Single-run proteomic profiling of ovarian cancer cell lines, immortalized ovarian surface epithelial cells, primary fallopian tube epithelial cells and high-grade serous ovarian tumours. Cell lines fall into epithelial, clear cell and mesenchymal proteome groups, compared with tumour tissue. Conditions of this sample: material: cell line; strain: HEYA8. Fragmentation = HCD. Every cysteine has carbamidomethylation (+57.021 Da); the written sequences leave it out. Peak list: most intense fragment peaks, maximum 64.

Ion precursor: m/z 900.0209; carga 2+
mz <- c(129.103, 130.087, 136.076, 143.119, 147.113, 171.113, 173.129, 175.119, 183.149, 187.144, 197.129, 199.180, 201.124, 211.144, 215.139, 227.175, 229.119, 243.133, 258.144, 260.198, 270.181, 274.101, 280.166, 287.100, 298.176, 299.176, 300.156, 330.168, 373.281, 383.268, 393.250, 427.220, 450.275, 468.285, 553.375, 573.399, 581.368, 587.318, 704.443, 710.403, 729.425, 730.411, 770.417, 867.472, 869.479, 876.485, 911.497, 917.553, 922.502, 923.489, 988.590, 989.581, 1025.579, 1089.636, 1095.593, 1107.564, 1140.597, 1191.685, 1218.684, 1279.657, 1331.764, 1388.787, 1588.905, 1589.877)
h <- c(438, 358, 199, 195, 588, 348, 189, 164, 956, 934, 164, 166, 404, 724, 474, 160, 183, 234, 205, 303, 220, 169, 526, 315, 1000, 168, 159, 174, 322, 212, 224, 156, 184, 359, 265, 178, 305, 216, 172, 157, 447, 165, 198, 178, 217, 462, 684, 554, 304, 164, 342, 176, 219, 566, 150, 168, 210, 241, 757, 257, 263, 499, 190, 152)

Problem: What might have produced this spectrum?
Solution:
  PLSLGIETAGGVMTVLIK | 0.99

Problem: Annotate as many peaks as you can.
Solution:
* 298.176 = b3
* 183.149 = a2
* 1218.684 = y12
* 211.144 = b2
* 147.113 = y1
* 1089.636 = y11
* 917.553 = y9
* 280.166 = b3-H2O
* 1388.787 = y14
* 215.139 = internal IE-CO
* 129.103 = y1-H2O
* 201.124 = internal LS
* 468.285 = b5
* 130.087 = y1-NH3
* 171.113 = internal LG
* 988.590 = y10
* 373.281 = y3
* 581.368 = b6
* 260.198 = y2
* 553.375 = a6
* 1331.764 = y13
* 243.133 = internal IE
* 393.250 = b4-H2O
* 270.181 = a3
* 258.144 = internal SLG
* 143.119 = internal LG-CO
* 1588.905 = y16
* 173.129 = internal LS-CO
* 450.275 = b5-H2O
* 573.399 = y5
* 704.443 = y6
* 199.180 = internal LI-CO
* 227.175 = internal LI
* 300.156 = internal GIE

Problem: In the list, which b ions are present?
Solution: b2, b3, b5 and b6.

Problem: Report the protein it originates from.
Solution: Heat shock cognate 71 kDa protein (HSPA8, P11142), residues 398 to 415.